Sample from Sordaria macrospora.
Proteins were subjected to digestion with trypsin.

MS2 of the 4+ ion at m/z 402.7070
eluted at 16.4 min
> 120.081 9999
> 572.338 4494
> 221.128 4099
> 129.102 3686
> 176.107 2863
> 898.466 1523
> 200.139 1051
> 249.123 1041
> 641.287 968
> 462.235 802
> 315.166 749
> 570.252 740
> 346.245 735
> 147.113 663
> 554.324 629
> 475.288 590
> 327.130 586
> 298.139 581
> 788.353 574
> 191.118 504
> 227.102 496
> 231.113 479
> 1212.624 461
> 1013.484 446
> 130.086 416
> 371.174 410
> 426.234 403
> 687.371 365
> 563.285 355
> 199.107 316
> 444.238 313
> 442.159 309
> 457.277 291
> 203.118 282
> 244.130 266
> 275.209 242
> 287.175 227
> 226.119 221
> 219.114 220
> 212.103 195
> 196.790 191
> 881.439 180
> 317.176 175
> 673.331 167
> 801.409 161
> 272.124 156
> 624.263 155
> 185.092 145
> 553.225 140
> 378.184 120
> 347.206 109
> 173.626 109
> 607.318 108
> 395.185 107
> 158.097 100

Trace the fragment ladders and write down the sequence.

With m/z 402.7070 and charge 4+, the precursor has a neutral mass of 1606.799 Da.

y-ion ladder, read starting at the C-terminus, from H2O plus a proton (19.018):
y1 147.113: +128.095 = K
y2 275.209: +128.096 = K
y3 346.245: +71.036 = A
y4 475.288: +129.043 = E
y5 572.338: +97.050 = P
y6 687.371: +115.033 = D
y7 801.409: +114.038 = N
y8 898.466: +97.057 = P
y9 1013.484: +115.018 = D
y11 1212.624: +199.140 = a gap (could be A + K, in either order)
The gap from the last y ion to the whole peptide (MH+) is 395.18, which corresponds to a stretch that the mass alone does not identify

These singly charged ions give only part of the sequence: (395.18 Da)(199.140 Da)DPNDPEAKK.

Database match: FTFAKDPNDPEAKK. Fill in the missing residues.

FTF weighs 395.185, for the gap of 395.18.
AK weighs 199.132, for the gap of 199.140.
The peptide's calculated mass is 1606.799 Da.

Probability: 99%
Annotation:
120.081 immonium F
572.338 y5
221.128 a2
129.102 y1-H2O
898.466 y8
200.139 internal AK
249.123 b2
462.235 internal FAKD
315.166 internal AKD
346.245 y3
147.113 y1
554.324 y5-H2O
475.288 y4
327.130 internal DPN
298.139 internal PEA
191.118 internal FA-CO
227.102 internal PE
231.113 b2-H2O
1212.624 y11
1013.484 y9
130.086 y1-NH3
426.234 internal PEAK
687.371 y6
199.107 internal PE-CO
442.159 internal DPND
457.277 y4-H2O
244.130 internal KD
275.209 y2
219.114 internal FA
212.103 internal PN
881.439 y8-NH3
801.409 y7
624.263 internal PNDPEA
553.225 internal PNDPE
378.184 b3-H2O
347.206 internal FAK
173.626 y3++